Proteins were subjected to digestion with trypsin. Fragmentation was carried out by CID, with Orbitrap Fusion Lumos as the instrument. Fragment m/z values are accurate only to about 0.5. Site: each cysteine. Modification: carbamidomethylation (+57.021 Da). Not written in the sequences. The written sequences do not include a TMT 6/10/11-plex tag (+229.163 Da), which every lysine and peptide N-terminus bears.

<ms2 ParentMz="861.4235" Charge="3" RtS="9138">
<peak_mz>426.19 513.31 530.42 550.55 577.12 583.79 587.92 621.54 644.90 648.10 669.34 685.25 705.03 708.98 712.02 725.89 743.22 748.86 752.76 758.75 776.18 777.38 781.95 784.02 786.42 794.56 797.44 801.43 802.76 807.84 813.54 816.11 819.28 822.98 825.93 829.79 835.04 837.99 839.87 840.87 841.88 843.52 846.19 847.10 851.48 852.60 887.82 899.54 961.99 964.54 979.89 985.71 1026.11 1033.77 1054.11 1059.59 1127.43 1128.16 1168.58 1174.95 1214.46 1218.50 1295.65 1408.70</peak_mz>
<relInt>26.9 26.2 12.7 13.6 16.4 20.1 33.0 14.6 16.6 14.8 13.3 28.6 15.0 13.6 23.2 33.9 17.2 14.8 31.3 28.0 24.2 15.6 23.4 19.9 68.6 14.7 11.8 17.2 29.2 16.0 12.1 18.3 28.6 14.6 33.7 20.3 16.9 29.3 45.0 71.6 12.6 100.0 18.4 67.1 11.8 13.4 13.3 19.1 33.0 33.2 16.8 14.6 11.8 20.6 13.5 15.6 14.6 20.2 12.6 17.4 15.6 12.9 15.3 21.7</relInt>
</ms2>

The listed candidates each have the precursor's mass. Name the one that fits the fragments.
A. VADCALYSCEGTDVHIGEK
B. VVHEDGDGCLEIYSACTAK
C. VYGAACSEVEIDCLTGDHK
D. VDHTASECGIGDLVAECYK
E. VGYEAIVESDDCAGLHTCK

(C)

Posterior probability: 0.99
Peaks accounted for: 786.42 y5, 587.92 y8^2, 685.25 y4, 758.75 y11^2, 513.31 y2, 1408.70 b11, 583.79 b9^2, 899.54 y6, 1059.59 y7, 1295.65 b10, 705.03 b11^2, 1127.43 y18^2, 822.98 y12^2, 708.98 y10^2, 530.42 y7^2, 851.48 b6